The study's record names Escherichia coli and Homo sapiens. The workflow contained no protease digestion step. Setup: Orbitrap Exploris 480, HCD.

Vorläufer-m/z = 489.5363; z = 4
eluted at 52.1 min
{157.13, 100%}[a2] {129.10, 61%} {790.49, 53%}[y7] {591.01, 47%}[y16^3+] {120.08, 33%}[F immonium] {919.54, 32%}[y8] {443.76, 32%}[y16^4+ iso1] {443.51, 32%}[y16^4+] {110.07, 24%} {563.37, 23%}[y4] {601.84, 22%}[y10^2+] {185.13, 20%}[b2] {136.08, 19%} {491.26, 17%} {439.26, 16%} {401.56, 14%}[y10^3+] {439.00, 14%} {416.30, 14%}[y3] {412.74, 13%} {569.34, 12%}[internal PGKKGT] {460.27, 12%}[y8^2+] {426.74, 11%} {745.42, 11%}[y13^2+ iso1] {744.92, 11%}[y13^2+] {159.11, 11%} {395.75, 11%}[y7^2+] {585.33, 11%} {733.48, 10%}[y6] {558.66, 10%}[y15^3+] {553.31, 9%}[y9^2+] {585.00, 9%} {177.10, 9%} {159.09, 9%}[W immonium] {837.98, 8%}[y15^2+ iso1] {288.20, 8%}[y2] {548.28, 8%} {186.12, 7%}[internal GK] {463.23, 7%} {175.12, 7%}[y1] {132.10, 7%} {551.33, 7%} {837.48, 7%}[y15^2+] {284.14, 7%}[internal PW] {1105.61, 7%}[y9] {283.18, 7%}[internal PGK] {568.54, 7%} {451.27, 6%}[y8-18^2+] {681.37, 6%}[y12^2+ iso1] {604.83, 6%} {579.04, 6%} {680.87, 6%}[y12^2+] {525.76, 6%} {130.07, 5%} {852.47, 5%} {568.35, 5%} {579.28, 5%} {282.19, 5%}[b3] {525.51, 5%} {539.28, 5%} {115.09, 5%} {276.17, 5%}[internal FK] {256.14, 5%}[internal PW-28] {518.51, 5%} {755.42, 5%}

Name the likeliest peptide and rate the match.
AIPGKKGTPWEGGLFKLR (almost certain, 99%)